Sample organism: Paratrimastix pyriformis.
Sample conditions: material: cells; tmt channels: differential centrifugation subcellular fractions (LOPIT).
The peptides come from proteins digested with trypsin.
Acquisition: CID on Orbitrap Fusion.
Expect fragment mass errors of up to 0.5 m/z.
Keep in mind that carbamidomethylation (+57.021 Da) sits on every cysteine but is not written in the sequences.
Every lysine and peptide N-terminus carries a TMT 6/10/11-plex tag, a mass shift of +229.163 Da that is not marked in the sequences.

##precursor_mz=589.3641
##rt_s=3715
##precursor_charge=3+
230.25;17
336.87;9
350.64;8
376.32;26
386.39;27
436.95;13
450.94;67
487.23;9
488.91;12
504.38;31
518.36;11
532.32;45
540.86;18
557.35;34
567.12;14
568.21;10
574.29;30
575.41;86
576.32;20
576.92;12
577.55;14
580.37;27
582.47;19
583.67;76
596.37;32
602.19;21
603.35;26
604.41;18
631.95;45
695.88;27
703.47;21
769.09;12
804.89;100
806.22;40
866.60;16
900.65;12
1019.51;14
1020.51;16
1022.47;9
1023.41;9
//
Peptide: KIAEYQAQK
Posterior probability: 99%
Modified residues: only the fixed ones | Monoisotopic mass: 1765.0707 Da | Precursor mass error: -0.1 ppm | Protein's organism: Paratrimastix pyriformis | Precursor neutral mass: 1765.070 Da
Assigned peaks:
ion	m/z
y1	376.32
y2	504.38
y3	575.41
y4	703.47
y5	866.60
b3(2+)	386.39
b4	900.65
b4(2+)	450.94
b5(2+)	532.32
b6(2+)	596.37
b7(2+)	631.95
b8(2+)	695.88
y3-H2O	557.35
precursor-H2O(3+)	583.67
y3+i	576.32